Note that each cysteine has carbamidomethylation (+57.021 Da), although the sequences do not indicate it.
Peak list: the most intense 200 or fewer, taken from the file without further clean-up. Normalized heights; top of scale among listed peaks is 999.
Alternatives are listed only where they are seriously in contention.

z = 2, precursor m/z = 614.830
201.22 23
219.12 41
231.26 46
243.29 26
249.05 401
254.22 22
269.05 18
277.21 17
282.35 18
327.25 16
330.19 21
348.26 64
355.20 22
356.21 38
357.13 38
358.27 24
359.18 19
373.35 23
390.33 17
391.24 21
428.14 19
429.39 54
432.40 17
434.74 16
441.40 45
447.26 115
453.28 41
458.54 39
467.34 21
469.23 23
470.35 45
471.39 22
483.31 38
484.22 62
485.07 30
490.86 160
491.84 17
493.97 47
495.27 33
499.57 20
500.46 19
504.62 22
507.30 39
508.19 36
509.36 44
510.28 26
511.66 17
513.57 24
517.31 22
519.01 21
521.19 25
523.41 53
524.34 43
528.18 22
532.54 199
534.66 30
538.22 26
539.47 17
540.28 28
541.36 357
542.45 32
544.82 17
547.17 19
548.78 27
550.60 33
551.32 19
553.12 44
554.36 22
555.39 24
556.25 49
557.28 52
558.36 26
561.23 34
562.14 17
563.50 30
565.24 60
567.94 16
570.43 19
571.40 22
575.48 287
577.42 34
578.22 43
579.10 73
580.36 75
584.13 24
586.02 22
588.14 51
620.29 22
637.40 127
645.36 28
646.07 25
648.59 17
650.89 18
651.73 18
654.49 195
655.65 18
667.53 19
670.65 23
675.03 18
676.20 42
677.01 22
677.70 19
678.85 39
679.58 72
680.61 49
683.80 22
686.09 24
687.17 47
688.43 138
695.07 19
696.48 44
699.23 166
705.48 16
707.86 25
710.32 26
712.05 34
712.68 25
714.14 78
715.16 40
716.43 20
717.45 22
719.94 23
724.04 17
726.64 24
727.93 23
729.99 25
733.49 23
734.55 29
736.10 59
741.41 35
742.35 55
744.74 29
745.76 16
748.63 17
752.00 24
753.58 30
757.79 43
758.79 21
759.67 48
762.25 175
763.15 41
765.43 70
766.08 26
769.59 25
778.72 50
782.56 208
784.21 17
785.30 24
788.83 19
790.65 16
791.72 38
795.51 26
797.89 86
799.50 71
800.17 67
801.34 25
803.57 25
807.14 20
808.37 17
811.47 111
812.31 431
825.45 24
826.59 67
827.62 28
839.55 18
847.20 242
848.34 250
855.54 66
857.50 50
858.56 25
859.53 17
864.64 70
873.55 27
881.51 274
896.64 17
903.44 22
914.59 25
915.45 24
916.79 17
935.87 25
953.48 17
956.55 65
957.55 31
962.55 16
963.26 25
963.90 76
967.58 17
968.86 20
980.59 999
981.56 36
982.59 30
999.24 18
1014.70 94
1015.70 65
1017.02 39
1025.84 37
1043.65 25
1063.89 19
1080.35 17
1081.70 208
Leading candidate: NAGLNAIQVVTE
Assignment confidence: 99%
Alternative assignments: -
Formula: C52H89N15O19 | Matched intensity: 35% | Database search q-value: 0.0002 | From protein: T-complex protein 1 subunit delta (cct4, P50999) | Protein's organism: Schizosaccharomyces pombe | Precursor neutral mass: 1227.645 Da
Peaks accounted for: 249.05 is y2 | 348.26 is y3 | 447.26 is y4 | 575.48 is y5 | 688.43 is y6 | 873.55 is y8 | 1043.65 is y10 | 356.21 is b4 | 470.35 is b5 | 541.36 is b6 | 654.49 is b7 | 782.56 is b8 | 881.51 is b9 | 980.59 is b10 | 1081.70 is b11 | 855.54 is y8-18 | 453.28 is b5-17 | 637.40 is b7-17 | 765.43 is b8-17 | 542.45 is b6 M+1 | 655.65 is b7 M+1 | 981.56 is b10 M+1

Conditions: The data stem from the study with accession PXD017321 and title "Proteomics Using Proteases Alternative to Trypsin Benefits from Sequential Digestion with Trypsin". The specimen is from Schizosaccharomyces pombe OY26. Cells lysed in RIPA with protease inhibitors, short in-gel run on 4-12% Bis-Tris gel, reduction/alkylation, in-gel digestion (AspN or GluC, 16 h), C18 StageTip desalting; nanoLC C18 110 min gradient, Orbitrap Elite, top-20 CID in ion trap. Experimental condition: strain: oy26; material: whole cell lysate; extract: in-gel digest with GluC. Protease used: Glu-C. MS/MS on LTQ Orbitrap Elite, fragmentation by CID. MS2 resolution: low (0.5 m/z tolerance).